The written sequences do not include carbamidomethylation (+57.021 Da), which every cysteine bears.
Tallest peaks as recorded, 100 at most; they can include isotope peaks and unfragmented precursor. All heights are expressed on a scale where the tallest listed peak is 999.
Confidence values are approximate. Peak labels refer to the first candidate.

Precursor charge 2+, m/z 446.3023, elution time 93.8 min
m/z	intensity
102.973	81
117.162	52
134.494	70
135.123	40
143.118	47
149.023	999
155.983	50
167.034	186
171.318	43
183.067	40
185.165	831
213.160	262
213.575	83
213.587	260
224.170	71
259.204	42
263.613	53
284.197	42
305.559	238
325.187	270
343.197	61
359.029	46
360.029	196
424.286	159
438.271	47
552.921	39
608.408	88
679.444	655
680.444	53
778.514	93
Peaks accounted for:
135.123: y1-18
185.165: a2
213.160: b2
224.170: y2
284.197: b3
343.197: AALS internal
424.286: y4
608.408: y6
679.444: y7
680.444: y7 iso1
778.514: y8
Candidates, best first:
  IVAALSIAK(+6), 99%
Modified residues: a heavy SILAC label on K9; Precursor mass error: +0.5 ppm; Intensity explained: 45%; Bond coverage: 5 of 8; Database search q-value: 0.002; Source protein: Proteoglycan 4 (Prg4, Q9JM99); Residues: 892-900; Protein's organism: Mus musculus; Residues the ladder does not order: A4-L5, S6-I7, A8-K9

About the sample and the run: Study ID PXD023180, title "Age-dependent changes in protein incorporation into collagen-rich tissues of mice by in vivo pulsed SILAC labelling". Biological source: Mus musculus. Sample details: treatment: pulsed SILAC heavy lysine diet. The proteins were cleaved with trypsin. Fragmentation was done with HCD.